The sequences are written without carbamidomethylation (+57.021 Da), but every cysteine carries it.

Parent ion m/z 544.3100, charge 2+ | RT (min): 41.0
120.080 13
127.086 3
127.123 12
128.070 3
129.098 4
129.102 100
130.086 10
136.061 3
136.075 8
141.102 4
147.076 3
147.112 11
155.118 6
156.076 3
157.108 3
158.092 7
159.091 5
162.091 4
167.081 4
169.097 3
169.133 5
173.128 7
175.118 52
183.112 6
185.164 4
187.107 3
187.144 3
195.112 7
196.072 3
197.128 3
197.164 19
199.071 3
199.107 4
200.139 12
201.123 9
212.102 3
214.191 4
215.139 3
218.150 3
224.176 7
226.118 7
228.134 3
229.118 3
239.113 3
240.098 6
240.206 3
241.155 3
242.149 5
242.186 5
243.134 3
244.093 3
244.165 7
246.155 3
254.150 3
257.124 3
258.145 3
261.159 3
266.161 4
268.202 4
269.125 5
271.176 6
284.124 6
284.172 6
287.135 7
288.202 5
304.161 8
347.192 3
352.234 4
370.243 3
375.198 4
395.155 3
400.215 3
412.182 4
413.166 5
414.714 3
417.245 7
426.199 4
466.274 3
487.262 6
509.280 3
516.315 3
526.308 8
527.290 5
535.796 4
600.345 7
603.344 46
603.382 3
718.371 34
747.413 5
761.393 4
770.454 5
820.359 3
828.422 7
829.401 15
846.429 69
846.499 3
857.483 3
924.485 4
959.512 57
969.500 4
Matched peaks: 175.118 = y1 +R; 304.161 = y2 +E; 417.245 = y3 +L; 516.315 = y4 +V; 603.344 = y5 +S; 718.371 = y6 +D; 846.429 = y7 +Q; 959.512 = y8 +L; 242.186 = b2 +KL; 370.243 = b3 +Q; 157.108 = y1-H2O; 158.092 = y1-NH3; 287.135 = y2-NH3; 400.215 = y3-NH3; 828.422 = y7-H2O; 829.401 = y7-NH3; 414.714 = y7-H2O++; 224.176 = b2-H2O; 352.234 = b3-H2O; 214.191 = a2; 535.796 = precursor-NH3++; 169.097 = SV-H2O internal; 187.107 = SV internal; 215.139 = LE-CO internal; 242.149 = LQ internal; 243.134 = LE internal; 244.093 = QD internal
Interpretation: KLQDSVLER
Probability correct: 99%
Mods: none
Formula: C46H82N14O16
Calculated mass: 1086.6033 Da
Bond coverage: 8 of 8
Organism: Homo sapiens

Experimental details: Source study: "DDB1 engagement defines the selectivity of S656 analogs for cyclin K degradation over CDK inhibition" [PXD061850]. Origin (species): Homo sapiens. Sample conditions: strain: OCI-AML5; material: cells. The digesting enzyme was trypsin. The measurements used Q Exactive HF as the mass spectrometer and HCD for fragmentation.